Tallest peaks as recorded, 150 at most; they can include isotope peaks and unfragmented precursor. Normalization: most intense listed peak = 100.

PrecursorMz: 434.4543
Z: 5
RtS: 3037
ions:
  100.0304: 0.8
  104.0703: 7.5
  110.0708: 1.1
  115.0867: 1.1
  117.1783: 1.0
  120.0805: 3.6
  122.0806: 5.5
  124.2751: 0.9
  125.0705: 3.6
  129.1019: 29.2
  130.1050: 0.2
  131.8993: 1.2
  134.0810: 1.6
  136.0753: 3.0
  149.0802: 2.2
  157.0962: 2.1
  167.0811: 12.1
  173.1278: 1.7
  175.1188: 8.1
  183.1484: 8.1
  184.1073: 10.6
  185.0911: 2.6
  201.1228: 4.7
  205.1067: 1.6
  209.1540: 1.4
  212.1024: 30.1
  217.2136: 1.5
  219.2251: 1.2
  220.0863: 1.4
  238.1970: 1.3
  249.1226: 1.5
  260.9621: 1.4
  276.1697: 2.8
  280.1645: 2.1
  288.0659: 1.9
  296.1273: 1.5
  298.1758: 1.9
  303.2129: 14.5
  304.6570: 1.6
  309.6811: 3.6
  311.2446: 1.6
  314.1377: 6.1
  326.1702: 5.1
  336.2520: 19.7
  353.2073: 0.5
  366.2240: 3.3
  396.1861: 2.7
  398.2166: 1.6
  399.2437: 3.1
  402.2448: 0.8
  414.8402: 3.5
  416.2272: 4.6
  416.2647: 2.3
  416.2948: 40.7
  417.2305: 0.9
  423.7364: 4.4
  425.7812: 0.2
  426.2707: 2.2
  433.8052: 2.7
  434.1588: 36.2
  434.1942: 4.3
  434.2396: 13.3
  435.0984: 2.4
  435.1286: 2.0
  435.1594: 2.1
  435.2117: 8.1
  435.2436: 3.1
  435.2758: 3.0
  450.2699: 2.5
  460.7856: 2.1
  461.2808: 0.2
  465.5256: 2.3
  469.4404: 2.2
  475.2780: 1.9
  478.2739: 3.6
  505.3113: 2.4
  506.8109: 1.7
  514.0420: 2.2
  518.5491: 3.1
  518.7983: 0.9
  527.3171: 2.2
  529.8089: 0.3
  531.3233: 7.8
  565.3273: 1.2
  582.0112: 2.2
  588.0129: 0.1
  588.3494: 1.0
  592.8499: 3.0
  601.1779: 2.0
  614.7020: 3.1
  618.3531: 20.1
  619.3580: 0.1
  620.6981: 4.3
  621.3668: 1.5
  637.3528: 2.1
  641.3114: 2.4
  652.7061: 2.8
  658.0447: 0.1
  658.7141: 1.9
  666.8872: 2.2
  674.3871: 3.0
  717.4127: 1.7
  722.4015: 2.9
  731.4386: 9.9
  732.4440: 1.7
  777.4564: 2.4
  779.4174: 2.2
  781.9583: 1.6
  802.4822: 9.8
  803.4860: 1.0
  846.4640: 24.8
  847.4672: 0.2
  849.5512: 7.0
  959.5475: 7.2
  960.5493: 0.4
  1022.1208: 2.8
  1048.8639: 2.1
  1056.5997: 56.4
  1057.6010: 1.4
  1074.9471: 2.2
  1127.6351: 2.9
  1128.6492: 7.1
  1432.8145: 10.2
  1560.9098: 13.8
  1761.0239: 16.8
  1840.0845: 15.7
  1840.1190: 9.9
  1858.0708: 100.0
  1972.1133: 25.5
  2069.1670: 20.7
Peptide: VPNPSLKTFKPIDLSDLKR (almost certain)
PTMs: none
Formula: C99H166N26O28
Monoisotopic mass: 2167.2365 Da
Explained intensity: 61%
Cleavages seen: 16 of 18
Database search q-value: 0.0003
Measured neutral mass: 2167.235 Da
Order taken from the database: S5-L6, T8-F9
Explained peaks: 175.1188 y1; 303.2129 y2; 416.2948 y3; 531.3233 y4; 618.3531 y5; 309.6811 y5 2+; 731.4386 y6; 366.2240 y6 2+; 846.4640 y7; 423.7364 y7 2+; 959.5475 y8; 1056.5997 y9; 592.8499 y10 2+; 1432.8145 y12; 478.2739 y12 3+; 1560.9098 y13; 1761.0239 y15; 1858.0708 y16; 1972.1133 y17; 658.0447 y17 3+; 2069.1670 y18; 157.0962 internal PS-CO; 167.0811 internal PS-H2O; 173.1278 internal SL-CO; 184.1073 internal PN-CO; 185.0911 internal PS; 201.1228 internal SL; 212.1024 internal PN; 249.1226 internal TF; 276.1697 internal FK; 280.1645 internal PSL-H2O; 298.1758 internal PSL; 326.1702 internal PID; 396.1861 internal PNPS; 426.2707 internal PSLK; 505.3113 internal KTFK; 527.3171 internal PSLKT; 641.3114 internal PIDLSD; 674.3871 internal PSLKTF; 120.0805 Imm-F; 619.3580 y5 iso1; 732.4440 y6 iso1; 847.4672 y7 iso1; 960.5493 y8 iso1; 1057.6010 y9 iso1

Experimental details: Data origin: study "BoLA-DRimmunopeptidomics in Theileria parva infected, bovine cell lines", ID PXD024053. Sample organism: Bos taurus. Digestion protocol: none (no protease).